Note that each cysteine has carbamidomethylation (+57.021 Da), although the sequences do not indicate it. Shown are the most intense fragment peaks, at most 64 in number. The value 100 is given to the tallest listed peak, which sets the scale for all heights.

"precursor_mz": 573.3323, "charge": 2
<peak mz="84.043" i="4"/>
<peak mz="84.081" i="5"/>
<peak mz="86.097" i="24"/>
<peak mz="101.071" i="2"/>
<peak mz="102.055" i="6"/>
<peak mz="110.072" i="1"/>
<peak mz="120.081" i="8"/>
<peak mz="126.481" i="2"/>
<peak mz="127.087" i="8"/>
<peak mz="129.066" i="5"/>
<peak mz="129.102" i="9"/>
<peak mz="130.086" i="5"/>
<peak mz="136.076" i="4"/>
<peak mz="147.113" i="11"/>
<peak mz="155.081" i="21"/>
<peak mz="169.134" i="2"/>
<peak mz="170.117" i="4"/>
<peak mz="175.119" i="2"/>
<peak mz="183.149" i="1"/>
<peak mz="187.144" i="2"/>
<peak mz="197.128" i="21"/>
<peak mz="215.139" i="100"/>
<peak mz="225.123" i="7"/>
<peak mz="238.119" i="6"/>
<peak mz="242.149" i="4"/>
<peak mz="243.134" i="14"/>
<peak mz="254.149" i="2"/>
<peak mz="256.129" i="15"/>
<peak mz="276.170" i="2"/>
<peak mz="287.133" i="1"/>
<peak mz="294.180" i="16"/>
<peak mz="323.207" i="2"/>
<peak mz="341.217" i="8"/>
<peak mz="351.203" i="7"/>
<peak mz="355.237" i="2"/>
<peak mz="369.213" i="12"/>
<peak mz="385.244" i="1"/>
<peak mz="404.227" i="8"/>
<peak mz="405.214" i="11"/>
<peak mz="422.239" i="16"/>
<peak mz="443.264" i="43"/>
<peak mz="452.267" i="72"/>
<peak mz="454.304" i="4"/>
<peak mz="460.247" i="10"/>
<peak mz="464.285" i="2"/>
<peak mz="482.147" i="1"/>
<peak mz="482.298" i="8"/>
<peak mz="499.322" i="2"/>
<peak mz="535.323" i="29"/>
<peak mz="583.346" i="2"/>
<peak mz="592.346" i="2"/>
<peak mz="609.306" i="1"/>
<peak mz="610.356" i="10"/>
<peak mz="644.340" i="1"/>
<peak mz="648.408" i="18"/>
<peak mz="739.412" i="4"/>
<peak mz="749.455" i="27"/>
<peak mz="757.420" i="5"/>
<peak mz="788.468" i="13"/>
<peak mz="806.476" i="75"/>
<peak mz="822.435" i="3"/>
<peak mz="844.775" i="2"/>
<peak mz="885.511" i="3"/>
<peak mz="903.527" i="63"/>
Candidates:
1) EIPGTIIQFK [near certain]
Modified residues: none
Molecular formula: C54H88N12O15
Monoisotopic mass: 1144.6492 Da
Mass error: +0.7 ppm
Matched intensity: 86%
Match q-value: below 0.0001
Protein match: Uncharacterized protein (SMACR_01104, A0A8S8ZP44)
Species: Sordaria macrospora
Annotated peaks:
m/z 84.081: imm K-NH3
m/z 86.097: imm L/I
m/z 101.071: imm Q
m/z 102.055: a1
m/z 120.081: imm F
m/z 127.087: int(PG-CO)
m/z 129.102: y1-H2O
m/z 130.086: y1-NH3
m/z 147.113: y1
m/z 155.081: int(PG)
m/z 215.139: a2
m/z 225.123: b2-H2O
m/z 238.119: int(PGT-H2O)
m/z 242.149: int(IQ)
m/z 243.134: b2
m/z 256.129: int(PGT)
m/z 276.170: y2-H2O
m/z 294.180: y2
m/z 369.213: int(IPGT)
m/z 385.244: int(GTII)
m/z 404.227: y3-H2O
m/z 405.214: y3-NH3
m/z 422.239: y3
m/z 443.264: y8-H2O²⁺
m/z 452.267: y8²⁺
m/z 482.298: int(PGTII)
m/z 535.323: y4
m/z 610.356: int(PGTIIQ)
m/z 648.408: y5
m/z 749.455: y6
m/z 788.468: y7-H2O
m/z 806.476: y7
m/z 885.511: y8-H2O
m/z 903.527: y8

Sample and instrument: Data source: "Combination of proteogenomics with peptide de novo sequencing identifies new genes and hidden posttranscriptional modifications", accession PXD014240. Material from Sordaria macrospora was analysed. Protease used: trypsin.